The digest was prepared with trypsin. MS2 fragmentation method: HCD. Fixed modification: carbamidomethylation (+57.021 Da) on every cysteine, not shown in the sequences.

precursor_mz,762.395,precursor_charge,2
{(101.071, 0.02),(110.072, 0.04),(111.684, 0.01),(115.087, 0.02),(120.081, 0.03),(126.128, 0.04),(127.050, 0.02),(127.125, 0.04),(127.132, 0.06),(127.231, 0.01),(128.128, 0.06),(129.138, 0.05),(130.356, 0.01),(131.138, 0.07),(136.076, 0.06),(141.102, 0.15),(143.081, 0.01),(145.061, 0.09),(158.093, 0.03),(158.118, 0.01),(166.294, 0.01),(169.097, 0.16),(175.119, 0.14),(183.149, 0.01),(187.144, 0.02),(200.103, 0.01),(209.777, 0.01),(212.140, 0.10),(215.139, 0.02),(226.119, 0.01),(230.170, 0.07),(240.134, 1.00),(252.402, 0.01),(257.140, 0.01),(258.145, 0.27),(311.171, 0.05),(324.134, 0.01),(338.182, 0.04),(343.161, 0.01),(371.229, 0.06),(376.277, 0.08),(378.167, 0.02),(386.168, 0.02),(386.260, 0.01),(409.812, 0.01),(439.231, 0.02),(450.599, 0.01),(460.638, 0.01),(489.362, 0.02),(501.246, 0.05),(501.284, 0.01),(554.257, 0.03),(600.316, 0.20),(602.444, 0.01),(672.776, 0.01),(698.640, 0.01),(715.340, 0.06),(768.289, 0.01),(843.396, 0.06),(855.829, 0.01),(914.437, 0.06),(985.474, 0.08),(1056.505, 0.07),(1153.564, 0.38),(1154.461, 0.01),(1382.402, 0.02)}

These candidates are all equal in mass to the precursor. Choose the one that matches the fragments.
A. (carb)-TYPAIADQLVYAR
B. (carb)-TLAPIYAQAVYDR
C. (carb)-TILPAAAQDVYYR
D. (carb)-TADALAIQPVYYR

C, sequence (carb)-TILPAAAQDVYYR. Tally of matched b and y ions: 2 for A, 4 for B, 13 for C and 5 for D.

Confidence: 99%
Interpreted peaks:
101.07 immonium Q
115.09 AA-CO internal
136.08 immonium Y
141.10 PA-CO internal
143.08 AA internal
145.06 b1
158.09 y1-NH3
169.10 PA internal
175.12 y1
200.10 AQ internal
240.13 b2-H2O
258.15 b2
311.17 PAAA internal
338.18 y2
343.16 QDV internal
371.23 b3
378.17 DVY internal
386.17 AAQD internal
439.23 PAAAQ internal
501.25 y3
554.26 PAAAQD internal
600.32 y4
715.34 y5
843.40 y6
914.44 y7
985.47 y8
1056.51 y9
1153.56 y10